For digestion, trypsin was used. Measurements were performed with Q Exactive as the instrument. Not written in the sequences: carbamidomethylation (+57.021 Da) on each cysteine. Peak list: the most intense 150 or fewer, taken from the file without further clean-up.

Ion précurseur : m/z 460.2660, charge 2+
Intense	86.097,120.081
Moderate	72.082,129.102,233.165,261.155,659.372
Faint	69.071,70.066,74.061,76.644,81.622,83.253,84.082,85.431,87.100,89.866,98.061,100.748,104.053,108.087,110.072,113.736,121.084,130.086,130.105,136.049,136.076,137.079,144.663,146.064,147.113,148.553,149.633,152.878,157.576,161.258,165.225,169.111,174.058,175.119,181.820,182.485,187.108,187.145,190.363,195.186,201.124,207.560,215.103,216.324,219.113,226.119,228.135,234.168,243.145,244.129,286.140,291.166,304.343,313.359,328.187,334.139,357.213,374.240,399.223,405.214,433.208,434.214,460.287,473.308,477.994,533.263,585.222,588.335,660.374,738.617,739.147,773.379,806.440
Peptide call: LFADVLNK
Match probability: 0.99
Modifications: none
Formula: C43H70N10O12
Mass error: -0.0 ppm
Explained intensity: 81%
Bond coverage: 6 of 7
Precursor neutral mass: 918.517 Da
Stretches of unproven order: F2-A3
Marked peaks:
imm. L/I 86.10
imm. F 120.08
a2 233.17
b6 659.37
y1-H2O 129.10
imm. V 72.08
internal-ADV 286.14
y3 374.24
y4 473.31
imm. K-NH3 84.08
y5 588.34
y1 147.11
y2-NH3 244.13
internal-FAD 334.14
y7 806.44
imm. L/I iso1 87.10
b6 iso1 660.37
a2 iso1 234.17
internal-FA 219.11
y3-NH3 357.21
y2-H2O 243.15
internal-LN 228.14
imm. F iso1 121.08
internal-DV-CO 187.11
internal-ADVL 399.22
internal-DV 215.10
internal-DVL 328.19
y1-NH3 130.09
internal-FADV 433.21
y1-H2O iso1 130.11